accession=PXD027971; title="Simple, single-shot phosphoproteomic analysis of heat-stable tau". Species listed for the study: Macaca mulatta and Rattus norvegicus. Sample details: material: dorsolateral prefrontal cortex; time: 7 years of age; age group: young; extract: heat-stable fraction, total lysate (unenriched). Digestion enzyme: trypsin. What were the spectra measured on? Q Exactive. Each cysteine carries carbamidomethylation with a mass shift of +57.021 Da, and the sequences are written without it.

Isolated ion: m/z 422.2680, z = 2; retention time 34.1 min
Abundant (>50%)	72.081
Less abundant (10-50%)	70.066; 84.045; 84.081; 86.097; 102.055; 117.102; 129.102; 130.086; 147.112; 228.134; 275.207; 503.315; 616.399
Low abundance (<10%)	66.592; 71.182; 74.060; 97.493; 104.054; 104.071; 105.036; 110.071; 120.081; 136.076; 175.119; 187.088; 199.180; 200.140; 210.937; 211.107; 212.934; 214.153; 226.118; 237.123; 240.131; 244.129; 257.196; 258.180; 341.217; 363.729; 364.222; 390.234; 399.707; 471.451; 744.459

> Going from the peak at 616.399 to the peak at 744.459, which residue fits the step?
Between the peaks lies a gap of 128.060, matching glutamine (Q), for which the residue mass is 128.059.

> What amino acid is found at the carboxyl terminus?
Lysine (K)

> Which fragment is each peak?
{"imm V": 72.081, "imm Q-17": 84.045, "imm K-17": 84.081, "imm L/I": 86.097, "y1-18": 129.102, "y1-17": 130.086, "y1": 147.112, "a2": 200.140, "b2-17": 211.107, "b2": 228.134, "int. N(deam)K": 244.129, "y2-18": 257.196, "y2-17": 258.180, "y2": 275.207, "b3": 341.217, "y6-17^2": 364.222, "y3": 390.234, "y4": 503.315, "y5": 616.399, "y6": 744.459}

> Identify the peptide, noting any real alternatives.
VQIIN(deam)KK, probability 0.99

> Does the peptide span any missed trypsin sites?
Total missed: 1 (after K6).

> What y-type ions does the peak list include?
y1, y2, y3, y4, y5 and y6.